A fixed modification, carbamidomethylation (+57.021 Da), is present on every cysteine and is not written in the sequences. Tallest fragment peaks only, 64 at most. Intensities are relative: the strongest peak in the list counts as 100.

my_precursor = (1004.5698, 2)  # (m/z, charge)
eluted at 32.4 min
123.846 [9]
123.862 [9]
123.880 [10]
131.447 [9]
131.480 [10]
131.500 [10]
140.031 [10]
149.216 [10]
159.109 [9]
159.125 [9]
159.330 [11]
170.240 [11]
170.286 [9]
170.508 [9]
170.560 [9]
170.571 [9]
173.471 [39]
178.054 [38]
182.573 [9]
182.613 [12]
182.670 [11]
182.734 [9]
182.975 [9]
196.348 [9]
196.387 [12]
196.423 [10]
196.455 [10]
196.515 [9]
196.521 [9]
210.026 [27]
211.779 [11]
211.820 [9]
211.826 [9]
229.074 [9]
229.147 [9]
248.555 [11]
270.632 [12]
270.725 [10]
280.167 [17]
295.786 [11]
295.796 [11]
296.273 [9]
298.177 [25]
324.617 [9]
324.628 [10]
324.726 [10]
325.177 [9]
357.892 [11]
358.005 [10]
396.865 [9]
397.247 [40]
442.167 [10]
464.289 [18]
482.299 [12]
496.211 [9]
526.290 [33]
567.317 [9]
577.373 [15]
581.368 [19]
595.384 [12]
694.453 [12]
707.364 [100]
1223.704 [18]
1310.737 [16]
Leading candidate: DGVLTVISPIEGTPAAVAGIK [0.60]
Neutral mass: 2007.125 Da
Ion assignments:
123.846 [9] ?
123.862 [9] ?
123.880 [10] ?
131.447 [9] ?
131.480 [10] ?
131.500 [10] ?
140.031 [10] ?
149.216 [10] ?
159.109 [9] ?
159.125 [9] ?
159.330 [11] ?
170.240 [11] ?
170.286 [9] ?
170.508 [9] ?
170.560 [9] ?
170.571 [9] ?
173.471 [39] ?
178.054 [38] ?
182.573 [9] ?
182.613 [12] ?
182.670 [11] ?
182.734 [9] ?
182.975 [9] ?
196.348 [9] ?
196.387 [12] ?
196.423 [10] ?
196.455 [10] ?
196.515 [9] ?
196.521 [9] ?
210.026 [27] ?
211.779 [11] ?
211.820 [9] ?
211.826 [9] ?
229.074 [9] ?
229.147 [9] ?
248.555 [11] ?
270.632 [12] ?
270.725 [10] ?
280.167 [17] ?
295.786 [11] ?
295.796 [11] ?
296.273 [9] ?
298.177 [25] ?
324.617 [9] ?
324.628 [10] ?
324.726 [10] ?
325.177 [9] ?
357.892 [11] ?
358.005 [10] ?
396.865 [9] ?
397.247 [40] ?
442.167 [10] ?
464.289 [18] ?
482.299 [12] ?
496.211 [9] ?
526.290 [33] ?
567.317 [9] b6-H2O
577.373 [15] ?
581.368 [19] ?
595.384 [12] ?
694.453 [12] ?
707.364 [100] ?
1223.704 [18] y13
1310.737 [16] y14

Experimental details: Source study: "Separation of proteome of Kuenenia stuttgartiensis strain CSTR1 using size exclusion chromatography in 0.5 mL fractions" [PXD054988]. organism=Candidatus Kuenenia stuttgartensis. The sample: run type: fraction series; strain: CSTR1; material: cell extract; extract: size exclusion fraction F18 (0.5 mL); fraction: F18. Proteins were subjected to digestion with trypsin. Mass spectrometer Orbitrap Fusion, fragmentation HCD.